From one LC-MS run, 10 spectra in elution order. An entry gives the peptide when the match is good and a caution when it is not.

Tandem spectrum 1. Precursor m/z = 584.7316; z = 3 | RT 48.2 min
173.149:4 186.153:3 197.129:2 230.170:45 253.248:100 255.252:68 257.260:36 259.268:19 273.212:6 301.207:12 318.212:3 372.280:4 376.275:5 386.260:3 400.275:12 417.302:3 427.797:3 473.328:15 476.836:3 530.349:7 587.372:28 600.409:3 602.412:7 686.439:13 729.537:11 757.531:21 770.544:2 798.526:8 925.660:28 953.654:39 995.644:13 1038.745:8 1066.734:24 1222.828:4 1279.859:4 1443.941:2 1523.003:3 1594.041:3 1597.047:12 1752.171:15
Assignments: 230.17 tag ion | 273.21 a1 | 301.21 b1 | 372.28 a2 | 376.28 y1 | 400.28 b2 | 427.80 b4²⁺ | 473.33 y2 | 530.35 y3 | 587.37 y4 | 686.44 y5 | 729.54 a3 | 757.53 b3 | 925.66 a5 | 953.65 b5 | 995.64 y8 | 1038.75 a6 | 1066.73 b6 | 1222.83 b8 | 1279.86 b9 | 1752.17 prec
Top candidate: [TMT6plex]-AVK[TMT6plex]PVIVGGPK[TMT6plex] 70%; [TMT6plex]-AVK[TMT6plex]PVLVGGPK[TMT6plex] 30%
Leucine and isoleucine cannot be told apart here.

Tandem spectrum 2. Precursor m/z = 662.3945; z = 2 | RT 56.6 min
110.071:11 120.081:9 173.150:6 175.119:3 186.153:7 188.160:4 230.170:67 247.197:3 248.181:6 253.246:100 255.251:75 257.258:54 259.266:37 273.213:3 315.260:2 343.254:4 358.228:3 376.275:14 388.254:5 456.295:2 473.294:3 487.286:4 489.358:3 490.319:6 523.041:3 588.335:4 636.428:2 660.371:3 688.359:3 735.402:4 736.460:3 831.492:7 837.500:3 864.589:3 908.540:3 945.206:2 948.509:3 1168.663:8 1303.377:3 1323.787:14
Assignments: 120.08 imm. F | 230.17 tag ion | 376.28 y1 | 388.25 a1 | 473.29 y2-NH3 | 487.29 b2 | 490.32 y2 | 588.34 b3 | 735.40 b4 | 736.46 y4 | 837.50 y5 | 908.54 y6 | 948.51 b6 | 1323.79 prec
Top candidate: [TMT6plex]-WATFVNK[TMT6plex] 90%
Matched intensity: 28%; Protein match: beta-galactosidase (KIW84_044850, A0A9D4XIS7); Protein positions: 1005-1011

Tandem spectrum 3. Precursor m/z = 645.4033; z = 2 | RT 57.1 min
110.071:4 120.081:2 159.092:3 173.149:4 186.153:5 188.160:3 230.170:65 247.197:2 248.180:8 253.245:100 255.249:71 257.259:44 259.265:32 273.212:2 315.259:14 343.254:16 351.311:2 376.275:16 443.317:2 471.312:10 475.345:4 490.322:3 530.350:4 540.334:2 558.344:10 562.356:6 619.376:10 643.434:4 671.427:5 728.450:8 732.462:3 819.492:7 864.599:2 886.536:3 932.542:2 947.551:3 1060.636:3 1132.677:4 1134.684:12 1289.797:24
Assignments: 159.09 imm. W | 230.17 tag ion | 315.26 a1 | 343.25 b1 | 376.28 y1 | 443.32 a2 | 471.31 b2 | 530.35 a3 | 540.33 b3-H2O | 558.34 b3 | 562.36 y2 | 619.38 y3 | 643.43 a4 | 671.43 b4 | 728.45 b5 | 732.46 y4 | 819.49 y5 | 947.55 y6 | 1289.80 prec
Top candidate: [TMT6plex]-LQSLGWK[TMT6plex] 99%
Matched intensity: 40%; Protein match: NAD-dependent epimerase/dehydratase domain-containing protein (KIW84_076980, A0A9D4VZ76); Protein positions: 292-298

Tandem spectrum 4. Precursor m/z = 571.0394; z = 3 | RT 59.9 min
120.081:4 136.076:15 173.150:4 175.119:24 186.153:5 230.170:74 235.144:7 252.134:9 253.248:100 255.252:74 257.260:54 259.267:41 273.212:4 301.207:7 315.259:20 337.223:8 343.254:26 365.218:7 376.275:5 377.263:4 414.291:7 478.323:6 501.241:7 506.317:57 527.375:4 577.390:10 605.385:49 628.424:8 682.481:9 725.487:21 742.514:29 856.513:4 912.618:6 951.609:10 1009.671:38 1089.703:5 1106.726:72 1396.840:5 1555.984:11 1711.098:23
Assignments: 136.08 imm. Y | 175.12 y1 | 230.17 tag ion | 252.13 internal PPG | 315.26 a1 | 343.25 b1 | 365.22 internal PPGI | 478.32 a2 | 506.32 b2 | 577.39 a3 | 605.39 b3 | 725.49 y4-NH3 | 742.51 y4 | 856.51 b6 | 912.62 y6 | 1009.67 y7 | 1089.70 y8-NH3 | 1106.73 y8 | 1711.10 prec
Top candidate: [TMT6plex]-IYVPPGIPLK[TMT6plex]R 99%
Matched intensity: 57%

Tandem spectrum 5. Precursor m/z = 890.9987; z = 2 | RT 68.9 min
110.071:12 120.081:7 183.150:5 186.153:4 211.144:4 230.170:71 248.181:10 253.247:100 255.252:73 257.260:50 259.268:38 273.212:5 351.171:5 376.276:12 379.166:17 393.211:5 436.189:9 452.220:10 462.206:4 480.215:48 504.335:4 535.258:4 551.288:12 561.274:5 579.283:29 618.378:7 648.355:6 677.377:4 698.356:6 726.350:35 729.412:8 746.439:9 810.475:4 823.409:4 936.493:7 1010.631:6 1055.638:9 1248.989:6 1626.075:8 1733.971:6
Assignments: 120.08 imm. F | 230.17 tag ion | 351.17 a1 | 376.28 y1 | 379.17 b1 | 452.22 a2 | 462.21 b2-H2O | 480.22 b2 | 504.34 y2 | 551.29 a3 | 561.27 b3-H2O | 579.28 b3 | 618.38 y3 | 698.36 a4 | 726.35 b4 | 729.41 y4-NH3 | 746.44 y4 | 823.41 b5 | 936.49 b6 | 1055.64 y7
Top candidate: [+229.1629]-C[+45.9877]TVFPLVQNQK[+229.1629] 90%
Protein match: glycine--tRNA ligase (KIW84_036266, A0A9D4Y4F8); Protein positions: 608-618

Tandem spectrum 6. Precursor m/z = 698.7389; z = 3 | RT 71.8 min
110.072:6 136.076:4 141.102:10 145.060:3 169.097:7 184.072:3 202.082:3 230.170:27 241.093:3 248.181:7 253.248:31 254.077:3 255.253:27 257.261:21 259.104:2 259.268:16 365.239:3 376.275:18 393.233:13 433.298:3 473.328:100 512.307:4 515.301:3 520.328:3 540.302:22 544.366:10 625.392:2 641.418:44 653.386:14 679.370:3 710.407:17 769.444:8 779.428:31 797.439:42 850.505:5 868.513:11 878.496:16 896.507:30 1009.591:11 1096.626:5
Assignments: 136.08 imm. Y | 141.10 internal PA-CO | 145.06 internal GS | 169.10 internal PA | 184.07 internal SGG-H2O | 202.08 internal SGG | 230.17 tag ion | 259.10 internal SGGG | 365.24 a1 | 376.28 y1 | 393.23 b1 | 473.33 y2 | 512.31 a2 | 540.30 b2 | 544.37 y3 | 625.39 a3 | 641.42 y4 | 653.39 b3 | 710.41 b4 | 769.44 y15-NH3²⁺ | 779.43 b5-H2O | 797.44 b5 | 868.51 a6 | 878.50 b6-H2O | 896.51 b6 | 1009.59 b7 | 1096.63 b8
Top candidate: [TMT6plex]-YFIGSVLSGGGSVPAPK[TMT6plex] 99%
Matched intensity: 78%; Protein match: beta-glucosidase (KIW84_053220, A0A9D5AD22); Protein positions: 71-87

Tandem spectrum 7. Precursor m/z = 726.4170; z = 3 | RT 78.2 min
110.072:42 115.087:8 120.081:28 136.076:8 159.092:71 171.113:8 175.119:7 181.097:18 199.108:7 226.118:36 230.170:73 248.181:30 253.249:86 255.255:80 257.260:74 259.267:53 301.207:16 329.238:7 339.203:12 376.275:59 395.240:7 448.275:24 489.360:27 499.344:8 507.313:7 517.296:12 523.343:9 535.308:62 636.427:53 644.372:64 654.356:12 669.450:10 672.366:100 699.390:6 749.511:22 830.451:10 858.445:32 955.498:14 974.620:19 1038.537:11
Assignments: 110.07 imm. H | 120.08 imm. F | 159.09 imm. W | 171.11 internal PT-CO | 181.10 internal PT-H2O | 199.11 internal PT | 226.12 internal PQ | 230.17 tag ion | 301.21 b1 | 339.20 internal PQI | 376.28 y1 | 448.28 b2 | 489.36 y2 | 507.31 a3 | 517.30 b3-H2O | 535.31 b3 | 636.43 y3 | 644.37 a4 | 654.36 b4-H2O | 672.37 b4 | 749.51 y4 | 830.45 a5 | 858.45 b5 | 955.50 b6 | 974.62 y6 | 1038.54 b7-H2O
Top candidate: [TMT6plex]-AFSHWPTFPQIFIK[TMT6plex] 99%
Matched intensity: 68%; Protein match: Monothiol glutaredoxin-S15 (KIW84_058279, A0A9D4X3F2); Protein positions: 115-128

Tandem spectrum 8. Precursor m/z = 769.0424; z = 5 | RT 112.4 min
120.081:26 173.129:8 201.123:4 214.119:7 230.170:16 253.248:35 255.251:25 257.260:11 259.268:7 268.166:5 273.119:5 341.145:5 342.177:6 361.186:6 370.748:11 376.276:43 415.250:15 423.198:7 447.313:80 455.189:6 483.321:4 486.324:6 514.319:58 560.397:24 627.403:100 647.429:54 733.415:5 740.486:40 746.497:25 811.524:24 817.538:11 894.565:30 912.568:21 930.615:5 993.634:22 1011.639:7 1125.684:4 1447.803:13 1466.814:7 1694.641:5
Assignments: 120.08 imm. F | 173.13 internal TV-CO | 201.12 internal TV | 214.12 internal VN | 230.17 tag ion | 273.12 internal SGQ | 342.18 internal LNN | 361.19 internal VNF | 376.28 y1 | 415.25 b2 | 447.31 y2 | 486.32 a3 | 514.32 b3 | 560.40 y3 | 627.40 b4 | 647.43 y4 | 740.49 b5 | 746.50 y5 | 811.52 b6 | 817.54 y6 | 894.57 b7-H2O | 912.57 b7 | 930.62 y7 | 993.63 b8-H2O | 1011.64 b8 | 1125.68 b9 | 1466.81 b12-NH3
Top candidate: [TMT6plex]-GQVLLATVNEQTIVNFVSGQLNNLELAVSLAK[TMT6plex] 90%
Matched intensity: 82%

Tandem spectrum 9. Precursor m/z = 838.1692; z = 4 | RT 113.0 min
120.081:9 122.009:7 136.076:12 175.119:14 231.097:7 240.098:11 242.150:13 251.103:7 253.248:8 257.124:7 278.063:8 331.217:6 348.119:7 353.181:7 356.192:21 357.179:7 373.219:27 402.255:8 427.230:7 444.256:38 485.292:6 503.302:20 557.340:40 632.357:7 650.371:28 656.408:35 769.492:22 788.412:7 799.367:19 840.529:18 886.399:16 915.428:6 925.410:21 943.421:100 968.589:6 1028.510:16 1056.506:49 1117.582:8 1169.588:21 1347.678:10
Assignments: 120.08 imm. F | 136.08 imm. Y | 175.12 y1 | 231.10 internal TE | 242.15 internal LQ | 251.10 internal YS | 257.12 internal QQ | 278.06 internal C[+45.9877]Q | 331.22 b1 | 356.19 y3-NH3 | 357.18 internal QLD | 373.22 y3 | 402.26 b2 | 427.23 y4-NH3 | 444.26 y4 | 485.29 b3-H2O | 503.30 b3 | 557.34 y5 | 632.36 b4-H2O | 650.37 b4 | 656.41 y6 | 769.49 y7 | 799.37 b5 | 840.53 y8 | 886.40 b6 | 915.43 a7 | 925.41 b7-H2O | 943.42 b7 | 968.59 y9 | 1028.51 a8 | 1056.51 b8 | 1117.58 y10 | 1169.59 b9 | 1347.68 y12
Top candidate: [+229.1629]-TATFC[+45.9877]SGILQQLDYSVTEC[+45.9877]QALVLAPTR 90%
Protein match: RNA helicase (KIW84_013648, Q8H1A5); Protein positions: 91-118

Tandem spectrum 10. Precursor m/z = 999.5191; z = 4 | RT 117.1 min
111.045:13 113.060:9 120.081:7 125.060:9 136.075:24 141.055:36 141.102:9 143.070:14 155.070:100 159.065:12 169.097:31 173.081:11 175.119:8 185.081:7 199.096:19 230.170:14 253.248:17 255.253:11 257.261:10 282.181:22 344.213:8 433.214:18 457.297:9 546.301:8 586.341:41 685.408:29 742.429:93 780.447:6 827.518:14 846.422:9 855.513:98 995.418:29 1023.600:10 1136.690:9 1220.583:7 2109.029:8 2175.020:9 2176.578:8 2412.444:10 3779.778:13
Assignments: 136.08 imm. Y | 141.10 internal PA-CO | 169.10 internal PA | 175.12 y1 | 230.17 tag ion | 282.18 internal IPA | 344.21 b1 | 433.21 y4 | 457.30 b2 | 546.30 y5 | 586.34 b3 | 685.41 b4 | 742.43 b5 | 827.52 a6 | 846.42 y7 | 855.51 b6 | 995.42 y8 | 1023.60 b8 | 1136.69 b9
Top candidate: [+229.1629]-NLEVGIPALLEDGISLLVYAGEYDLIC[+45.9877]NWLGNSR 90%
Protein match: Carboxypeptidase (KIW84_064906, A0A9D4WDI8); Protein positions: 386-419

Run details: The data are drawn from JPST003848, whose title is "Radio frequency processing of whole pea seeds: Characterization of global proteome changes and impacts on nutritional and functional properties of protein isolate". The sample material stems from Lathyrus oleraceus subsp. oleraceus. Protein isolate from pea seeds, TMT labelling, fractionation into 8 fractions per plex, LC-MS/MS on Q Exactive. The sample: material: seed protein isolate. Cleaved with trypsin. Instrument | Q Exactive.